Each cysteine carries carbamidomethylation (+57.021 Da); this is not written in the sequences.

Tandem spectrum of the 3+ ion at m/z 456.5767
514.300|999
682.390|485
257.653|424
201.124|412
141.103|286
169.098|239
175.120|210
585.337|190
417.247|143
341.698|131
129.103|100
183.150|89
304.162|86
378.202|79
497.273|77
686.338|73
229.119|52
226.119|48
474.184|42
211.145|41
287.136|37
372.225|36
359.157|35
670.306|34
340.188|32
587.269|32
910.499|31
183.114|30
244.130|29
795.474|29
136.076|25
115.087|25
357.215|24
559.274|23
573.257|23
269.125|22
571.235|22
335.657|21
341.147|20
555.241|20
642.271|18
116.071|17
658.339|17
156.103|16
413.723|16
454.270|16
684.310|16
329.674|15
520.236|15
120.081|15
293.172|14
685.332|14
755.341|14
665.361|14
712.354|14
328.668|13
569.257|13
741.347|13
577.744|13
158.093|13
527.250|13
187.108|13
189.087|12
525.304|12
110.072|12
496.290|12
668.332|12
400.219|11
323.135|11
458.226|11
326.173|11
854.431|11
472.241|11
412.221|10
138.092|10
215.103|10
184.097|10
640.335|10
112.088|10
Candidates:
* KSGLQGDAWHLR [40%]
Neutral mass: 1366.708 Da
Annotation:
- immonium H, 110.07
- immonium R-NH3, 112.09
- y1-NH3, 158.09
- y1, 175.12
- b5^2+, 257.65
- y5^2+, 341.70
- b9^2+, 472.24
- b5-H2O, 496.29
- b5-NH3, 497.27
- b5, 514.30
- y5-NH3, 665.36
- b7-H2O, 668.33
- y5, 682.39
- b7, 686.34
- y7, 854.43

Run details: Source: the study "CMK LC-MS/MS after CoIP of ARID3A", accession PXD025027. The biological material was derived from Homo sapiens. Conditions of this sample: strain: CMK; health: myeloid leukemia of Down syndrome (cell line); extract: anti-ARID3A pull-down. Digestion was done with trypsin. Fragmentation: HCD; instrument: Q Exactive HF.